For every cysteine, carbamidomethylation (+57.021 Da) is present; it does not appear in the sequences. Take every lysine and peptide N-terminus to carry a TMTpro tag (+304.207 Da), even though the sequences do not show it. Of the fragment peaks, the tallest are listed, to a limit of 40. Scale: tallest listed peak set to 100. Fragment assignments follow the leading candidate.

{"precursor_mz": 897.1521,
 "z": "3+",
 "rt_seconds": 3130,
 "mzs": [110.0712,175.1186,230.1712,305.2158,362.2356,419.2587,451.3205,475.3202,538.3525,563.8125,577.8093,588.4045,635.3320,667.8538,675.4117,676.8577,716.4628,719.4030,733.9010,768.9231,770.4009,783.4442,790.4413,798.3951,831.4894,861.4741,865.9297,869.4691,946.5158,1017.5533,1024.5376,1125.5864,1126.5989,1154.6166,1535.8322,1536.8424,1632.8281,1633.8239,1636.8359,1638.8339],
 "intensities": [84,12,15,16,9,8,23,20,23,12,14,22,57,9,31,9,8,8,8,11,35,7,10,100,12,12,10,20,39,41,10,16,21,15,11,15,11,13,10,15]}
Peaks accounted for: y1 +K (451.3205), y2 +S (538.3525), y3 +H (675.4117), y4 +D (790.4413), y5 +A (861.4741), y6 +Y (1024.5376), y7 +T (1125.5864), y11 (1535.8322), b1 +G (362.2356), b2 +L (475.3202), b3 +L (588.4045), b4 +Q (716.4628), b5 +D (831.4894), b6 +D (946.5158), b7 +A (1017.5533), b8 +H (1154.6166), b8++ (577.8093), b10++ +PT (676.8577), b10-H2O++ (667.8538), imm(H) (110.0712), whole tag (305.2158), y7 isotope (1126.5989), y11 isotope (1536.8424)
Proposed sequence: GLLQDDAHPTLVTYADHSK
Match confidence: very high, 99%
Competing matches: nothing close
Mods: only the fixed ones | Elemental formula: C107[13C]14H191N27[15N]4O37 | Error: -0.9 ppm | Matched intensity: 57% | Backbone bonds with an ion: 16 of 18 | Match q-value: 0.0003 | Protein match: N(6)-adenosine-methyltransferase catalytic subunit METTL3 (METTL3, Q86U44) | Protein positions: 134-152 | Taxon: Homo sapiens | Precursor neutral mass: 2688.434 Da | Residues whose order the peaks leave open: P9-T10, L11-V12

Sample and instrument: The sample comes from Homo sapiens. Proteolysis was carried out with trypsin. How were the ions fragmented? By HCD.